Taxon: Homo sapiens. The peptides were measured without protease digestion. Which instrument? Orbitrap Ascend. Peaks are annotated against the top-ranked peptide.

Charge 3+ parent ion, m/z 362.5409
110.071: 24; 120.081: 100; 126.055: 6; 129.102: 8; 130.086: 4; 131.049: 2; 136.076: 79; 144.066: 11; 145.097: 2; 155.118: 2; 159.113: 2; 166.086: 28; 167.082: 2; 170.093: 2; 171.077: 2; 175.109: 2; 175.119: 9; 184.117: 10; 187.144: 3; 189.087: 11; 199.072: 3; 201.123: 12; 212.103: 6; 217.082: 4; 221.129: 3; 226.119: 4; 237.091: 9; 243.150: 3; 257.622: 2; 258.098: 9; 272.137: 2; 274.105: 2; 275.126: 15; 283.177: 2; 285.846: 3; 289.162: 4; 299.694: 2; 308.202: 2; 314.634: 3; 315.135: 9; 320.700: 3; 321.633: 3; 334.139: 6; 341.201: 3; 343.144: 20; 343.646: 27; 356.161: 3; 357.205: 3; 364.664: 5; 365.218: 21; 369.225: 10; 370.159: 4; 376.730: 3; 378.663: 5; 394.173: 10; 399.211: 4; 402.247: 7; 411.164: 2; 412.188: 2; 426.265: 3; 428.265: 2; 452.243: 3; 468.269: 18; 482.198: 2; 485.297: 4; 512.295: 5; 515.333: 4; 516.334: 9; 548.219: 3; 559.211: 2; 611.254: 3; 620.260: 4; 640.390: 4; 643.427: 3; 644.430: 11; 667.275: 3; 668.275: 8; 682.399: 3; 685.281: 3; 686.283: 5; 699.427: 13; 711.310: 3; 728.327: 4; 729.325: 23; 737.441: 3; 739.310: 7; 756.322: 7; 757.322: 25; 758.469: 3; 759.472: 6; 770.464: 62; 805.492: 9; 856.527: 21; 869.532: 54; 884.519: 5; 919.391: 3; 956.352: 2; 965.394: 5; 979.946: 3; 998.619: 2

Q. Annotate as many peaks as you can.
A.
- 175.119: y1
- 485.297: y4
- 243.150: y4²⁺
- 299.694: y5²⁺
- 699.427: y6
- 770.464: y7
- 869.532: y8
- 217.082: b2
- 468.269: y4-NH3
- 682.399: y6-NH3
- 376.730: y7-H2O²⁺
- 426.265: y8-H2O²⁺
- 199.072: b2-H2O
- 189.087: a2

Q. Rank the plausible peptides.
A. DTVATLPRGR
Reliability: very strong, 99%

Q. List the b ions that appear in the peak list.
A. b2.

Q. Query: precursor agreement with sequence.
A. Calculated m/z: 362.5402; error: +1.8 ppm.

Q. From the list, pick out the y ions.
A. y1, y4, y5, y6, y7 and y8.

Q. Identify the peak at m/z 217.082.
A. m/z 217.082 is due to b2, that is, the first 2 residues (DT), charge 1+.